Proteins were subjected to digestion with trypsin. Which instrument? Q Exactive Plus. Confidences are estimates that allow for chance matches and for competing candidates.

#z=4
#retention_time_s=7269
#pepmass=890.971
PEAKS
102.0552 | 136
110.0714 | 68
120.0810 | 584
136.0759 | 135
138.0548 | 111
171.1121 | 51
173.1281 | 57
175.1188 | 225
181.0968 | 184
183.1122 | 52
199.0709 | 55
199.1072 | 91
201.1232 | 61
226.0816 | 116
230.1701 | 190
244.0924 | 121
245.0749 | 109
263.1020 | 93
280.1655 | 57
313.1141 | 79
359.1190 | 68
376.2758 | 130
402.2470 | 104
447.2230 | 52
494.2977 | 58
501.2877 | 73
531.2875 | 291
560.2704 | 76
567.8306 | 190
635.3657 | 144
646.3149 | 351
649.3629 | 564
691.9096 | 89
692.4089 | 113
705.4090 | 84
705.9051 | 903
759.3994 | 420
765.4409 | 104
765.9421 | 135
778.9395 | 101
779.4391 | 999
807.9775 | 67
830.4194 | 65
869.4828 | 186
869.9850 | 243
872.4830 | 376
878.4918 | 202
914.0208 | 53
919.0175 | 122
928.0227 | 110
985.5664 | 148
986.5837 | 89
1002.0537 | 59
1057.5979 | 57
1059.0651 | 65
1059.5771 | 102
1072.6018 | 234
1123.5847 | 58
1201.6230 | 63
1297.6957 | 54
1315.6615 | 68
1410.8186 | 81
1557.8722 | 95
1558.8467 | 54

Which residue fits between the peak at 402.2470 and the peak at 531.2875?
The residue mass of glutamate (E) is 129.0426, which matches the gap of 129.0405.

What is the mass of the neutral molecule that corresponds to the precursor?
Neutral mass: 3559.855 Da; formula: (m/z − 1.00728) × 4.

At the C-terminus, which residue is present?
Arginine, symbol R.

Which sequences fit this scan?
- [TMT6plex]-GVDK[TMT6plex]EFYLFPTVFDENESLLLDENIR (99%)

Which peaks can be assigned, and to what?
b9 2+ at 779.44, b8 2+ at 705.91, Imm-F at 120.08, b7 2+ at 649.36, y6 at 759.40, y7 at 872.48, y5 at 646.31, y4 at 531.29, b11-H2O 2+ isotope at 869.99, y9 at 1072.60, y1 at 175.12, b11 2+ at 878.49, whole tag at 230.17, b6 2+ at 567.83, b11-H2O 2+ at 869.48, internal-PT-H2O at 181.10, y8 at 985.57, Imm-E at 102.06, Imm-Y at 136.08, b12-H2O 2+ at 919.02, internal-EN at 244.09, internal-EN-H2O at 226.08, b12 2+ at 928.02, internal-DE at 245.07, y3 at 402.25, b9 at 1557.87, internal-FD at 263.10, internal-PT at 199.11, internal-PTVFD at 560.27, b3 at 501.29, internal-DEN at 359.12, b14 2+ at 1059.07, internal-TV at 201.12, b15 2+ at 1123.58, b5 2+ at 494.30, internal-TV-CO at 173.13, internal-TV-H2O at 183.11, internal-PT-CO at 171.11

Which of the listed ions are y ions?
y1, y3, y4, y5, y6, y7, y8 and y9.

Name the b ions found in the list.
b3, b5, b6, b7, b8, b9, b11, b12, b14 and b15.

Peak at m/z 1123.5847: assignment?
The signal at m/z 1123.5847 corresponds to b15 2+, namely the first 15 residues (GVDKEFYLFPTVFDE), charge 2+.